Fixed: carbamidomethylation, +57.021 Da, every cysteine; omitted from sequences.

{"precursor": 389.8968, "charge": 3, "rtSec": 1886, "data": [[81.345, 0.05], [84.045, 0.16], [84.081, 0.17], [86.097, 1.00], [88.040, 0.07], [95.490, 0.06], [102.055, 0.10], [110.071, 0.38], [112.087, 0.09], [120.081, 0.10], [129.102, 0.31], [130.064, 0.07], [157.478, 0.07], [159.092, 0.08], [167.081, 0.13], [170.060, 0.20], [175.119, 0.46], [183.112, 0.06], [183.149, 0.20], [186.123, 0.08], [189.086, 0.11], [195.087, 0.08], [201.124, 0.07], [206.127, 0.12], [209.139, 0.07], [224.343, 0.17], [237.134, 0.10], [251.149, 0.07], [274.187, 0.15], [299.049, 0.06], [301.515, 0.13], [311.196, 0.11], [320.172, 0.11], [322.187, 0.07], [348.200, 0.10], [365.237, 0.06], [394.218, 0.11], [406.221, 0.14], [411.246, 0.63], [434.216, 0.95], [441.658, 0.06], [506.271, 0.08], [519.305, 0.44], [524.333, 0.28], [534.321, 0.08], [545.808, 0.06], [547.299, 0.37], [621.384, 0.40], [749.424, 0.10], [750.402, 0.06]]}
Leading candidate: RYNIPIHVR
Confidence in the match: 99%
Next best: n/a
Elemental formula: C53H86N18O12; Precursor mass error: +1.1 ppm; Bond coverage: 7 of 8; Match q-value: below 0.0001; From protein: Aspartokinase (OGH68_19855, A0ABY6I924)
Fragment ions: 86.097 imm(L/I); 110.071 imm(H); 112.087 imm(R-NH3); 175.119 y1; 206.127 y3 2+; 209.139 internal HV-CO; 237.134 internal HV; 251.149 internal IH; 274.187 y2; 311.196 y5 2+; 320.172 b2; 394.218 y3-NH3; 406.221 a3; 411.246 y3; 434.216 b3; 519.305 a4; 524.333 y4; 547.299 b4; 621.384 y5

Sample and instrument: The sample analysed here came from Streptomyces peucetius subsp. caesius. The digestion used trypsin. Mass spectrometer Q Exactive HF, fragmentation HCD.